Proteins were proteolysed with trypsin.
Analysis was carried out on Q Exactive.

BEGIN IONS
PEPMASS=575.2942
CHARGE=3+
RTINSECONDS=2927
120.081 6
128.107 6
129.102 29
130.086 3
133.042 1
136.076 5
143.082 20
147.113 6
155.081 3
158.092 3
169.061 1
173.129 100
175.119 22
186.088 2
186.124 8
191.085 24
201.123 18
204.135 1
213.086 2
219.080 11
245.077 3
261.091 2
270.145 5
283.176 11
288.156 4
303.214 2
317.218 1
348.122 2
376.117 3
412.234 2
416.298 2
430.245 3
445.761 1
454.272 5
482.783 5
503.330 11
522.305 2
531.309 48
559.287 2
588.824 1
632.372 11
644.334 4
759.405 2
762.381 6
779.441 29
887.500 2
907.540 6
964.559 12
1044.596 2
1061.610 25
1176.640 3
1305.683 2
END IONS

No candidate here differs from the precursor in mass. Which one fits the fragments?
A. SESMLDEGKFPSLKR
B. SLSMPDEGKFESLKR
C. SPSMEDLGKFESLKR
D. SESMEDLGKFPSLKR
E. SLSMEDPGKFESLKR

Option E, SLSMEDPGKFESLKR. Matched b and y ions stand at 8 for A, 14 for B, 10 for C, 4 for D and 18 for E.

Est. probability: 0.99
Peak annotations: 120.081 is Imm-F, 155.081 is internal-PG, 158.092 is y1-NH3, 173.129 is a2, 175.119 is y1, 186.124 is internal-GK, 191.085 is internal-SM-CO, 201.123 is b2, 213.086 is internal-DP, 219.080 is internal-SM, 245.077 is internal-ED, 261.091 is internal-ME, 270.145 is b3-H2O, 283.176 is internal-PGK, 288.156 is b3, 303.214 is y2, 348.122 is internal-SME, 376.117 is internal-MED, 416.298 is y3, 430.245 is internal-PGKF, 445.761 is y7-NH3²⁺, 454.272 is y7²⁺, 482.783 is y8²⁺, 503.330 is y4, 522.305 is y9-H2O²⁺, 531.309 is y9²⁺, 559.287 is internal-PGKFE, 588.824 is y10²⁺, 632.372 is y5, 644.334 is y11-H2O²⁺, 762.381 is y13²⁺, 779.441 is y6, 907.540 is y7, 964.559 is y8, 1061.610 is y9, 1176.640 is y10, 1305.683 is y11